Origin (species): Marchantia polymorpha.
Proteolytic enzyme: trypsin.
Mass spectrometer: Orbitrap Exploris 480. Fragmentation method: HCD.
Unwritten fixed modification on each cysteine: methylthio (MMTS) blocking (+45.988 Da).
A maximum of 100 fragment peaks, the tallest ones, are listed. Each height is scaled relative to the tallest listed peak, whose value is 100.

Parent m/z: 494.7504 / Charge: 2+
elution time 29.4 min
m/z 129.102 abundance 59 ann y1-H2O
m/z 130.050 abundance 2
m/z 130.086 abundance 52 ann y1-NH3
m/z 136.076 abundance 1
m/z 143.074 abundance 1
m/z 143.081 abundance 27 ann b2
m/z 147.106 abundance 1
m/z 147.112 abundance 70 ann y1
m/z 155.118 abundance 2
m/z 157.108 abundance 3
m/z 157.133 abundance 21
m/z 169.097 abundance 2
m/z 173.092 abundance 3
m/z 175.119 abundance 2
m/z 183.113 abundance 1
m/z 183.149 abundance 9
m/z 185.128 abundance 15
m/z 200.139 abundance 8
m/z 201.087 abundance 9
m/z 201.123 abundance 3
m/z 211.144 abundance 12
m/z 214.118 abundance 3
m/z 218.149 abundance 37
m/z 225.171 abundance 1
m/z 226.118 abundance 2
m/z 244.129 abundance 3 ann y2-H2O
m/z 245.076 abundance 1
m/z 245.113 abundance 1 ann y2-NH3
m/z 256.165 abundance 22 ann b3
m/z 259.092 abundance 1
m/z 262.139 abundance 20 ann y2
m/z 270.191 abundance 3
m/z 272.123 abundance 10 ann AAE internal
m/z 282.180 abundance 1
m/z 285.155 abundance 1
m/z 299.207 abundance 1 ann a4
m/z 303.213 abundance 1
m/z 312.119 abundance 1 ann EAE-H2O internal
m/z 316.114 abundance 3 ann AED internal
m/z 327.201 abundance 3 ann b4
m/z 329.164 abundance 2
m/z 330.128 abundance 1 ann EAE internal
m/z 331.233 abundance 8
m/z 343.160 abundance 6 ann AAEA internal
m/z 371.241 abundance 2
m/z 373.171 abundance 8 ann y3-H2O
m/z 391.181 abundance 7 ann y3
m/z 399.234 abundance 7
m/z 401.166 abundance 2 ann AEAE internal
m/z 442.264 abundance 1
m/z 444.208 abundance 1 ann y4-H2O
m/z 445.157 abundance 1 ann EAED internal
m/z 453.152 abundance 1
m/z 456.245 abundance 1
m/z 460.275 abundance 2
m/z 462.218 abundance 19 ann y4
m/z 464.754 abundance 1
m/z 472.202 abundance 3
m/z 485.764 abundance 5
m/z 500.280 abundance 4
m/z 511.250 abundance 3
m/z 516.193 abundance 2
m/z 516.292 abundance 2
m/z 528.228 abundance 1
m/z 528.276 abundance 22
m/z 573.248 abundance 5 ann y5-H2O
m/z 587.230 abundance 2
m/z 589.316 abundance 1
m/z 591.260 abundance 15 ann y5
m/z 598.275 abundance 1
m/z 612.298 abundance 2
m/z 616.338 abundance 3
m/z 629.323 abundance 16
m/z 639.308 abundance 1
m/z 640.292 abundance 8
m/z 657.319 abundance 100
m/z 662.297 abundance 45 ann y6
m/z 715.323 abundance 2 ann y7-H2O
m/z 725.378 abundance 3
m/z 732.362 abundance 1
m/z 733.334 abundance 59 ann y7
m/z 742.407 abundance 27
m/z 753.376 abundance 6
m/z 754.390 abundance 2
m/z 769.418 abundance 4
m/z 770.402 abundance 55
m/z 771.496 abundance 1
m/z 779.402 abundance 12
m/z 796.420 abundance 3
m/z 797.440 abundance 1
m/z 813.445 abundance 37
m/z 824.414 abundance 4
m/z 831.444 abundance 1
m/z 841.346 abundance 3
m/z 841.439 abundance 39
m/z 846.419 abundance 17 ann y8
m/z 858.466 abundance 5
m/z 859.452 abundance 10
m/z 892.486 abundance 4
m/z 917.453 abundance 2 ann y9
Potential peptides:
#1 AALAAEAEDK	0.99
Modifications: none; Monoisotopic mass: 987.4873 Da; Mass error: -1.1 ppm; Explained intensity: 45%; Bonds covered: 9 of 9; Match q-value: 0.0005
Apparently also in the isolation window: RLEEELAK (2+, m/z 494.28): 218.149 (y2), 270.191 (b2), 331.233 (y3), 399.234 (b3), 460.275 (y4), 528.276 (b4), 589.316 (y5), 657.319 (b5), 770.402 (b6), 831.444 (y7), 841.439 (b7)